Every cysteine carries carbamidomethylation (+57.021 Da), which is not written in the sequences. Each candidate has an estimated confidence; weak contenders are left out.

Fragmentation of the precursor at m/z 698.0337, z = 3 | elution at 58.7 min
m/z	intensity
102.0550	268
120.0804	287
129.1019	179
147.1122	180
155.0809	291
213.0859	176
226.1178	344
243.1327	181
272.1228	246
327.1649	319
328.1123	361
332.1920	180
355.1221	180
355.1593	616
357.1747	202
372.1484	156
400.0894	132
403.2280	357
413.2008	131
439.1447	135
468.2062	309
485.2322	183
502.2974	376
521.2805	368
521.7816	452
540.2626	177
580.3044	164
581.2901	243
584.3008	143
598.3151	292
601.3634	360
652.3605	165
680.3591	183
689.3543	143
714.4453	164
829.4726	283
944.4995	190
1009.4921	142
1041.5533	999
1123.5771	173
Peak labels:
  1041.5533 y10
  355.1593 int(PGAE)
  521.7816 y10^2 iso1
  502.2974 y5
  521.2805 y10^2
  328.1123 int(PDD)
  601.3634 y6
  403.2280 y4
  226.1178 int(PGA)
  468.2062 b4-NH3
  598.3151 b5
  155.0809 int(PG)
  829.4726 y8
  102.0550 immonium E
  581.2901 b5-NH3
  357.1747 int(NEL)
  944.4995 y9
  485.2322 b4
  680.3591 b6-NH3
  243.1327 int(EL)
  355.1221 b3-NH3
  332.1920 y3
  147.1122 y1
  129.1019 y1-H2O
  540.2626 int(PDDIV)
  213.0859 int(PD)
  580.3044 b5-H2O
  714.4453 y7
  372.1484 b3
  689.3543 y14-H2O^2
ID: QNELLVPGAEPDDIVVANAK
Chance of being right: 99%
Formula: C91H150N24O32
Precursor mass error: -2.6 ppm
Share of listed intensity explained: 82%
Cleavages seen: 12 of 19
Protein match: Protein phosphatase 1 regulatory subunit 12B-like (LOC116303721, A0A6P8IQ22)
Observed mass: 2091.079 Da

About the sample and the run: Material from Actinia fragacea was analysed. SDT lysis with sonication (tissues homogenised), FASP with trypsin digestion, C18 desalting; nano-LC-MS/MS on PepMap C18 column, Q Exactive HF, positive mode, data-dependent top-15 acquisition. Recorded for this sample: extract: SDT buffer protein extract, trypsin digest. Digested with trypsin. Instrument of acquisition: Q Exactive HF.